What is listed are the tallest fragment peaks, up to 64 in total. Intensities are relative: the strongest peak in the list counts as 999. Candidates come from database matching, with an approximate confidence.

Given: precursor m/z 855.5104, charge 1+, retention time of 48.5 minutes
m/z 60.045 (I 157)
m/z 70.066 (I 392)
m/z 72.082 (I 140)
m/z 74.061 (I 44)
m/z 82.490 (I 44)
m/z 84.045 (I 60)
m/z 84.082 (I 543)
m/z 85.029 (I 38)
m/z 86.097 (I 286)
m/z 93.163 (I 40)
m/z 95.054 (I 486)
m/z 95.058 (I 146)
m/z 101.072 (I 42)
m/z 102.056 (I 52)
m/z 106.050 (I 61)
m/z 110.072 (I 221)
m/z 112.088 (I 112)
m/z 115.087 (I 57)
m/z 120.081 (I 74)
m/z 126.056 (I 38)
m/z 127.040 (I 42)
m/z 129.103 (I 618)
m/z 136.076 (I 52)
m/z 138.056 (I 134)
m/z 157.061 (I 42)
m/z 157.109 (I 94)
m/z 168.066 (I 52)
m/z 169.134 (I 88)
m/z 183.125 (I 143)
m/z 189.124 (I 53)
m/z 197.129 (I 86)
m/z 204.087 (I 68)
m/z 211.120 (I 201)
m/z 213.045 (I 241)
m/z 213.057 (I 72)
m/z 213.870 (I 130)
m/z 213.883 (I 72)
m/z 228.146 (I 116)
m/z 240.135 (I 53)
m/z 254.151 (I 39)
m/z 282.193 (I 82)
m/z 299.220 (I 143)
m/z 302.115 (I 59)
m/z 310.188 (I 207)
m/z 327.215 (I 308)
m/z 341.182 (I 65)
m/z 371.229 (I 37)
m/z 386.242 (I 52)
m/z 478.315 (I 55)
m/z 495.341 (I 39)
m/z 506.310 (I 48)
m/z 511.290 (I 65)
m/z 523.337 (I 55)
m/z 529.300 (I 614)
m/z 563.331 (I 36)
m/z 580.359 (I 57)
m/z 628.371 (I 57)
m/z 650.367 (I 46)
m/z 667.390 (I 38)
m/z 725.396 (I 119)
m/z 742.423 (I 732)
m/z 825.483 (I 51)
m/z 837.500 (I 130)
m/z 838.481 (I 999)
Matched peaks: 189.124 = y2 +GL, 529.300 = y6, 628.371 = y7 +V, 228.146 = b2 +RA, 327.215 = b3 +V, 523.337 = b5 +PV, 580.359 = b6 +G, 667.390 = b7 +S, 511.290 = y6-H2O, 506.310 = b5-NH3, 563.331 = b6-NH3, 650.367 = b7-NH3, 299.220 = a3, 495.341 = a5, 837.500 = precursor-H2O, 838.481 = precursor-NH3, 254.151 = PVG internal, 341.182 = PVGS internal, 60.045 = imm. S, 70.066 = imm. P, 72.082 = imm. V, 86.097 = imm. L/I, 112.088 = imm. R-NH3
Top hit: RAVPVGSGL (99%)
Mods: none
Chemical formula: C37H66N12O11
Theoretical neutral mass: 854.4974 Da
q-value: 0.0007
Source protein: tRNA dimethylallyltransferase (TRIT1, Q9H3H1)
Position in protein: 8-16
Species: Homo sapiens
Stretches of unproven order: R1-A2, P4-V5, G8-L9

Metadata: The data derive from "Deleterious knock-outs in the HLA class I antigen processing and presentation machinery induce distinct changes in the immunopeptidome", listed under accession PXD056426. The sample originates from Homo sapiens. HLA-I complexes immunoprecipitated with cross-linked W6/32 antibody from 10^8 cells, C18 desalting, iRT spike-in; Easy-nLC 1200 with 450 mm C18 column, 120 min gradient, Q Exactive HF-X, DDA Top20 and DIA. Conditions of this sample: strain: HAP1; material: cultured cells; extract: HLA class I immunopeptides (W6/32 immunoprecipitation). The peptides were analyzed without enzymatic digestion. Fragmentation by HCD.